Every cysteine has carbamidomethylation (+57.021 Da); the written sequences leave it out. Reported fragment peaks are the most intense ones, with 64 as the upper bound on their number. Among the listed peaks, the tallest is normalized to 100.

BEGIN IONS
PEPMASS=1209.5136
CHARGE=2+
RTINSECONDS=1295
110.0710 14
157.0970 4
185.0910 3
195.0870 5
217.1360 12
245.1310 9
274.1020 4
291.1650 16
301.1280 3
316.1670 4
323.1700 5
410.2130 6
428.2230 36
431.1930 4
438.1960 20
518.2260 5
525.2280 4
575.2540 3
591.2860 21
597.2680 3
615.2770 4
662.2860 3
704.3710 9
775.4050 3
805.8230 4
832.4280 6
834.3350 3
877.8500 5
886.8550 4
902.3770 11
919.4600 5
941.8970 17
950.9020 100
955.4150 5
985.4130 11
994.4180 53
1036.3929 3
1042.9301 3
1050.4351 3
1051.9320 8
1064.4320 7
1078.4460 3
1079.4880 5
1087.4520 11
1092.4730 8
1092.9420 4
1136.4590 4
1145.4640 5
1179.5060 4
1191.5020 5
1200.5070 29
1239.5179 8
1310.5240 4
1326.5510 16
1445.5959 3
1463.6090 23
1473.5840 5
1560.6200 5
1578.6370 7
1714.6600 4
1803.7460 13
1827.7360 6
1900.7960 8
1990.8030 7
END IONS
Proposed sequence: MLADSPPQDHSCCSGALYHGSK
How sure: high, 99%
Monoisotopic mass: 2417.0199 Da
Mass error: -3.0 ppm
Intensity explained: 93%
Cleavages seen: 19 of 21
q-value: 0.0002
Neutral mass: 2417.013 Da
Stretches of unproven order: M1-L2, P7-Q8
Peak assignments:
y17(2+)	950.9020
y18(2+)	994.4180
y4	428.2230
precursor-H2O(2+)	1200.5070
y13	1463.6090
y5	591.2860
int PPQD	438.1960
y17-H2O(2+)	941.8970
y3	291.1650
y12	1326.5510
immonium H	110.0710
y16	1803.7460
a2	217.1360
y18-H2O(2+)	985.4130
y16(2+)	902.3770
y20(2+)	1087.4520
b2	245.1310
y6	704.3710
y17	1900.7960
b10	1092.4730
y11	1239.5179
y19(2+)	1051.9320
b19(2+)	1064.4320
b18	1990.8030
y14	1578.6370
y4-H2O	410.2130
b17	1827.7360
y8	832.4280
int HG	195.0870
b9	955.4150
y10	1079.4880
int PPQ	323.1700
y9	919.4600
b5	518.2260
y14-H2O	1560.6200
b16	1714.6600
b20(2+)	1092.9420
b21(2+)	1136.4590
b11	1179.5060
b3	316.1670
int ADS	274.1020
b6	615.2770
int SP-CO	157.0970
b4	431.1930
y13-H2O	1445.5959
y7	775.4050
int YH	301.1280
int SP	185.0910
int PPQDH	575.2540
y20-H2O(2+)	1078.4460
y19-H2O(2+)	1042.9301
int PPQDHS	662.2860
b6-H2O	597.2680

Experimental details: The protease used was trypsin. Acquisition was done on Q Exactive HF-X.